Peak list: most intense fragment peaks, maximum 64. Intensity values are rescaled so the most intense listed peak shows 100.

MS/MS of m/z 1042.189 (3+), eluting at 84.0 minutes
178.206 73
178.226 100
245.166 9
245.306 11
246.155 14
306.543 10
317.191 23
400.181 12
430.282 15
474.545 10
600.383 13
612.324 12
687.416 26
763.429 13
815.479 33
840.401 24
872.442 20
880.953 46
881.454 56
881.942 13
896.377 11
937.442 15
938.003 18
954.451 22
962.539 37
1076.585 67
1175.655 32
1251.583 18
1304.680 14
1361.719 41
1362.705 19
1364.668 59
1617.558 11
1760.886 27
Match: FYTK[+114.0429]WNPEALPSNTGEVNFQSGIIAAR (confidence 0.99)
Bond coverage: 15 of 26
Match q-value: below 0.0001
Source protein: Glycogen debranching enzyme (AGL, P35573)
Residues: 676-702
Species: Homo sapiens
Neutral mass: 3123.545 Da
Ion assignments:
246.155,y2+
317.191,y3+
400.181,int. PSNT
430.282,y4+
600.383,y6+
687.416,y7+
815.479,y8+
840.401,b5+
872.442,y17-NH3++
880.953,y17++
881.454,y17++ iso1
954.451,b6+
962.539,y9+
1076.585,y10+
1175.655,y11+
1251.583,b9+
1304.680,y12+
1361.719,y13+
1364.668,b10+
1760.886,y17+

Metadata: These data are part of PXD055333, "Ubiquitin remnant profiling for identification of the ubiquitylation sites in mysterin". The biological material was derived from Homo sapiens. Experimental condition: strain: HEK293T; material: cells; genotype: mysterin wild type overexpression; extract: K-ε-GG ubiquitin remnant peptide enrichment. Proteolysis was carried out with trypsin. Mass spectrometer Orbitrap Fusion Lumos, fragmentation HCD.